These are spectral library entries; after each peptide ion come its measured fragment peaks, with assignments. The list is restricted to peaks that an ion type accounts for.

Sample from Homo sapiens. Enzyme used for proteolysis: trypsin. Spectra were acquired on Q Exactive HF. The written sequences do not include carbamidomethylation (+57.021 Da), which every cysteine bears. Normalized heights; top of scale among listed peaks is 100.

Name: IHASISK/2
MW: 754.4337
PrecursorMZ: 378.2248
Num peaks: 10
110.072 100 Imm-H
129.103 12 y1-H2O
130.087 5 y1-NH3
147.113 7 y1
223.157 3 a2
234.146 8 y2
251.151 7 b2
321.683 19 y6(2+)
505.300 12 y5
642.361 4 y6
Chance of being right: 0.90